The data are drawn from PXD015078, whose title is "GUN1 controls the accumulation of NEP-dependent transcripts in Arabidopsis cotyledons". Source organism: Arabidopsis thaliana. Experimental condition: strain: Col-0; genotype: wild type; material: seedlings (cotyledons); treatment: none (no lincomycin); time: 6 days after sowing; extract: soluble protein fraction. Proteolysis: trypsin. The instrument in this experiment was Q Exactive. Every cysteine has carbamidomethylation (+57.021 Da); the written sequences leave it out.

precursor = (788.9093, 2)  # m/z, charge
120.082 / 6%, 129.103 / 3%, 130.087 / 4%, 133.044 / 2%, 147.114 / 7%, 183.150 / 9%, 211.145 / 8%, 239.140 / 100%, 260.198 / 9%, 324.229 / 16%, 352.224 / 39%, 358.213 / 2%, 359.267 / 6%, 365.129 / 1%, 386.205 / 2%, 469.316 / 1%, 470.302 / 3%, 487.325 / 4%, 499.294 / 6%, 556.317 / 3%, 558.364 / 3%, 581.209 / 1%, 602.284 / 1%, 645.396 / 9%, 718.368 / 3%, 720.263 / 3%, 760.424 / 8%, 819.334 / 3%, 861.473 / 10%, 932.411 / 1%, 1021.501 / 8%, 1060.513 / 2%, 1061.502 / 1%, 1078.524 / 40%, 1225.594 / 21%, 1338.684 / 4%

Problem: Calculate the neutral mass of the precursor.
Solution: A neutral mass of 1575.804 Da follows from (m/z − 1.00728) × 2.

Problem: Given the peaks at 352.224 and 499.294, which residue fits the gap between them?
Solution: The spacing of 147.070 matches phenylalanine (F), whose residue mass is 147.068.

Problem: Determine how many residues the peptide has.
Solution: The peptide is 14 residues long.

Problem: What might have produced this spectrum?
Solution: (+27.99)-LPLFGCTDSAQVLK
Confidence in the match: 90%
Close rivals: nothing close

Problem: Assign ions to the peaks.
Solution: 120.082 = imm(F), 129.103 = y_1-H2O, 130.087 = y_1-NH3, 133.044 = imm(C(cam)), 147.114 = y_1, 211.145 = a_2, 239.140 = b_2, 260.198 = y_2, 324.229 = a_3, 352.224 = b_3, 358.213 = internal-PLF, 359.267 = y_3, 365.129 = internal-FGC, 386.205 = internal-SAQV, 469.316 = y_4-H2O, 470.302 = y_4-NH3, 487.325 = y_4, 499.294 = b_4, 556.317 = b_5, 558.364 = y_5, 645.396 = y_6, 718.368 = y_13++, 760.424 = y_7, 861.473 = y_8, 1021.501 = y_9, 1060.513 = y_10-H2O, 1061.502 = y_10-NH3, 1078.524 = y_10, 1225.594 = y_11, 1338.684 = y_12

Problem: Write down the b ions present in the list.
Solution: b2, b3, b4 and b5.

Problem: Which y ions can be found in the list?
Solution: y1, y2, y3, y4, y5, y6, y7, y8, y9, y10, y11, y12 and y13.

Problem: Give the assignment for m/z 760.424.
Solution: Peak at m/z 760.424, assigned y_7: the last 7 residues (DSAQVLK), charge 1+.